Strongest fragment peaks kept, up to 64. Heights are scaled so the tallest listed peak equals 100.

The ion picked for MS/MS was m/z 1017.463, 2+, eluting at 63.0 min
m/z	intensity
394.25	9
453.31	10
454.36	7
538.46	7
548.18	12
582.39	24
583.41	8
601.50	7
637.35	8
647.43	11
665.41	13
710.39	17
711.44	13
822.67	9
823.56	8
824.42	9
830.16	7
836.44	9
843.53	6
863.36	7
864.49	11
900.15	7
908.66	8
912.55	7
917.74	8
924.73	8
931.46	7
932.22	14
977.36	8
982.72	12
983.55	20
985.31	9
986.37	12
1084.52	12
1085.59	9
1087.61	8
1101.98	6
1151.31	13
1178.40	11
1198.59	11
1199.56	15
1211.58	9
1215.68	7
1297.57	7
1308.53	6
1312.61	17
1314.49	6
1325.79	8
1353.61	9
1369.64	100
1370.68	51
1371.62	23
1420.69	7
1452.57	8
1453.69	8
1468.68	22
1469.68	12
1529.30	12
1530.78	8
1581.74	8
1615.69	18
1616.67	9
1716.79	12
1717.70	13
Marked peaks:
| m/z | ion |
|---|---|
| 453.31 | y3 |
| 548.18 | b5-H2O |
| 582.39 | y4 |
| 583.41 | y4 M+1 |
| 637.35 | a6 |
| 647.43 | b6-H2O |
| 665.41 | b6 |
| 710.39 | y5 |
| 836.44 | b8 |
| 908.66 | y15++ |
| 983.55 | y7 |
| 1084.52 | y8 |
| 1085.59 | y8 M+1 |
| 1198.59 | y9 |
| 1211.58 | b11 |
| 1312.61 | y10 |
| 1369.64 | y11 |
| 1370.68 | y11 M+1 |
| 1452.57 | b13 |
| 1453.69 | b13 M+1 |
| 1468.68 | y12 |
| 1469.68 | y12 M+1 |
| 1581.74 | b14 |
| 1615.69 | y13 |
| 1616.67 | y13 M+1 |
| 1716.79 | y14 |
| 1717.70 | y14 M+1 |
Peptide call: M[Oxidation]AVTFVGNNTC[Carbamidomethyl]IQEMFR
Posterior probability: 0.99
Molecular formula: C86H136N24O27S3; Monoisotopic mass: 2032.9169 Da; Explained intensity: 58%; Bonds covered: 13 of 16; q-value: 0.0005; Measured neutral mass: 2032.911 Da; Order not fixed by the main ion series: M1-A2, M15-R17

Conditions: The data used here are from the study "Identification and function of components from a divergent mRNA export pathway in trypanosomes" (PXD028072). The biological source of the sample is Trypanosoma cruzi Dm28c. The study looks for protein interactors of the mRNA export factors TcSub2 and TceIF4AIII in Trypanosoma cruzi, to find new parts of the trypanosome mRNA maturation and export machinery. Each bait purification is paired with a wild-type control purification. Experimental condition: strain: Dm28c; treatment: pull-down bait TceIF4AIII. Digest: trypsin. The instrument in this experiment was LTQ Orbitrap XL ETD. MS2 resolution: low (0.5 m/z tolerance).